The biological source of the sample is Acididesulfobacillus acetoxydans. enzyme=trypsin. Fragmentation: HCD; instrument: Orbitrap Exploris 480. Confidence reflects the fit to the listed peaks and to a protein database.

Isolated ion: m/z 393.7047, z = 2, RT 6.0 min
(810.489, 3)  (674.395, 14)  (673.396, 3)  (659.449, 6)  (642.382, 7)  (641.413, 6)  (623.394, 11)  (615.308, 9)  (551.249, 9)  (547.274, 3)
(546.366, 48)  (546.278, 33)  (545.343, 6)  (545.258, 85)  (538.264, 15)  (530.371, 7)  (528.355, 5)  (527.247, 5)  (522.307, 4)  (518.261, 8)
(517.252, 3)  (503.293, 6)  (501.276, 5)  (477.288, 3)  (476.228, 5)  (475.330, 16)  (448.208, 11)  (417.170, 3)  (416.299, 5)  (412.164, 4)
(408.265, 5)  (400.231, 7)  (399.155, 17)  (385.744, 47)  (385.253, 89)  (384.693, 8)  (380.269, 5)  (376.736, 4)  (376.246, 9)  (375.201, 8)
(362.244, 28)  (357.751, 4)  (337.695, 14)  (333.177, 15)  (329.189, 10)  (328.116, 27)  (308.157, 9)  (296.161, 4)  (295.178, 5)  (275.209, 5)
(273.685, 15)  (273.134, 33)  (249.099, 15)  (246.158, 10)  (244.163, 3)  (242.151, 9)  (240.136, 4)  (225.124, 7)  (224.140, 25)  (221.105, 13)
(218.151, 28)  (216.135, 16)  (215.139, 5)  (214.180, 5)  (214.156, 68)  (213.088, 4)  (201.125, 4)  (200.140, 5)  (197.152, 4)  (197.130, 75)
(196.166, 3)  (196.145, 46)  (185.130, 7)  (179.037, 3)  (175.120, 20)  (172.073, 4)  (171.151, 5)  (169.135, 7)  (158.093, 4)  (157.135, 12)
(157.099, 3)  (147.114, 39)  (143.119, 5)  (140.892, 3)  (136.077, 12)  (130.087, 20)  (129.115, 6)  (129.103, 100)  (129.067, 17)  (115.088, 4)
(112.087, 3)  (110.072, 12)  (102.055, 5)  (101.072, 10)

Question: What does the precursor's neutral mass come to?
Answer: It comes to 785.395 Da, via (m/z − 1.00728) × 2.

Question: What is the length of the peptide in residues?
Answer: 7 amino acid residues.

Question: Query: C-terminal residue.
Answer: Lysine, K.

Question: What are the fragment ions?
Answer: y1 +K at 147.11; y2 +A at 218.15; y3 +D at 333.18; y4 +D at 448.21; y5 +P at 545.26; y5(2+) at 273.13; b2 +QI at 242.15; y1-H2O at 129.10; y1-NH3 at 130.09; y2-H2O at 200.14; y2-NH3 at 201.13; y5-H2O at 527.25; b2-H2O at 224.14; b2-NH3 at 225.12; b5-H2O at 551.25; a1 at 101.07; a2 at 214.16; PDD internal at 328.12; PDDA internal at 399.16

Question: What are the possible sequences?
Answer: QIPDDAK (confidence 0.99)

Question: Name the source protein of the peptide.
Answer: Peptidase M20 domain-containing protein 2 (DEACI_0856, A0A8S0WLV0), residues 208 to 214.

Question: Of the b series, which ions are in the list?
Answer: b2.